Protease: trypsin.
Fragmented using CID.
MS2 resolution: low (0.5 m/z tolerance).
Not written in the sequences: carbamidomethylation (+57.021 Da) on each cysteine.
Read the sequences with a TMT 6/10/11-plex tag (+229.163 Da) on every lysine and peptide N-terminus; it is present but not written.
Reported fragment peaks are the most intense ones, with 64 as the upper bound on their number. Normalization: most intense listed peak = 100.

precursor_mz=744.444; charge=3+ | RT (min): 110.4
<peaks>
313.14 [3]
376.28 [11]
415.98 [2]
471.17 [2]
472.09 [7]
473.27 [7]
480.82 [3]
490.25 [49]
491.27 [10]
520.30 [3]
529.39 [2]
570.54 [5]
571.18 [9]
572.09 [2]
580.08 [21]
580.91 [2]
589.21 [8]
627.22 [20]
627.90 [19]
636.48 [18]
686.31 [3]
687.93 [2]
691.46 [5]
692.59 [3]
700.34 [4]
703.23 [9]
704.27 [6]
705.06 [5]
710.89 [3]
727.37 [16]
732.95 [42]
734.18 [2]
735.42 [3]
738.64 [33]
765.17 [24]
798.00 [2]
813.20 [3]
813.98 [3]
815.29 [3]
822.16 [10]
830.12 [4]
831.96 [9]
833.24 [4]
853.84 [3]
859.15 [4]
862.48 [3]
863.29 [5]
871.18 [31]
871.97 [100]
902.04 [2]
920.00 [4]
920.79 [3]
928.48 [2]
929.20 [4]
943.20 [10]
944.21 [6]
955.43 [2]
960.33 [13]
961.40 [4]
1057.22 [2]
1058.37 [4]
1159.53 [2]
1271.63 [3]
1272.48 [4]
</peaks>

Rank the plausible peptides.
ILNFLLNTLQENVNK
Est. probability: 99%
Other candidates: n/a

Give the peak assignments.
ion	m/z
y1	376.28
y2	490.25
y3	589.21
y4	703.23
y6	960.33
y12(2+)	831.96
b8(2+)	580.08
b9	1271.63
b9(2+)	636.48
b11(2+)	765.17
b12(2+)	822.16
b13(2+)	871.97
b14(2+)	928.48
y4-NH3	686.31
y5-NH3	815.29
b9-H2O(2+)	627.22
y3-H2O or b8-H2O(2+)	571.18
y6-NH3 or b6	943.20
parent-H2O(3+)	738.64
y2 M+1	491.27
y6 M+1	961.40

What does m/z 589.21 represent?
Identity of m/z 589.21: y3 - the last 3 residues (VNK), charge 1+.